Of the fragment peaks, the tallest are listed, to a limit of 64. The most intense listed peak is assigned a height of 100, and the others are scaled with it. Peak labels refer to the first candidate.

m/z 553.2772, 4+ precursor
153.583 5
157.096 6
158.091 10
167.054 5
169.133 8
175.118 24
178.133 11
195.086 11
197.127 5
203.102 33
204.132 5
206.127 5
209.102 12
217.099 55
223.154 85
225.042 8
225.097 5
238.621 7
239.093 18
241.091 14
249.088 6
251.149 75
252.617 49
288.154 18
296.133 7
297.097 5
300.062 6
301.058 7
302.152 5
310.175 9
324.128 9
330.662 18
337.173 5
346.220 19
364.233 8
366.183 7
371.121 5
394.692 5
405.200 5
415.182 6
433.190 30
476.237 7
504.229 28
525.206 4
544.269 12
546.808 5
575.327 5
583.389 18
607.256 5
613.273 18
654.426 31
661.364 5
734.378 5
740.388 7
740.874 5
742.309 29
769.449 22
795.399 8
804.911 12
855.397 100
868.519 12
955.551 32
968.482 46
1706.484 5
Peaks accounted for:
y(1) 175.118
y(5) 583.389
y(6) 654.426
y(7) 769.449
y(8) 868.519
y(9) 955.551
y(10) 2+ 546.808
b(2) 209.102
b(3) 296.133
b(4) 433.190
b(4) 2+ 217.099
b(5) 504.229
b(5) 2+ 252.617
b(6) 2+ 302.152
b(7) 2+ 330.662
b(8) 2+ 366.183
b(9) 2+ 394.692
y(1)-NH3 158.091
y(17)-H2O 2+ 795.399
b(4)-H2O 415.182
a(4) 405.200
a(5) 476.237
Match: HASHAVGAGSADGHSVDAPVLVR, probability 99%
Mods: none | Elemental formula: C93H148N32O31 | Theoretical neutral mass: 2209.0988 Da | Mass error: -8.6 ppm | Backbone bonds with an ion: 15 of 22 | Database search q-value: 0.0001 | From protein: ABC transporter, ATP-binding protein NrtD (NITMOv2_1273, A0A0K2G9Q5) | Position in protein: 257-279 | Organism: Nitrospira moscoviensis | Neutral mass: 2209.080 Da

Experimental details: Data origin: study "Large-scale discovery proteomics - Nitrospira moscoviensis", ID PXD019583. The origin of the sample is Nitrospira moscoviensis. Recorded for this sample: run type: fraction series; strain: M-1; genome: NZ_CP011801.1; material: cells; medium: NOB mineral salts medium with nitrite; setting: membrane bioreactor, steady state; extract: soluble protein fraction, high pH reversed-phase fractionated; fraction: high pH fraction 4. Protease for the digest: trypsin. The instrument used was Q Exactive.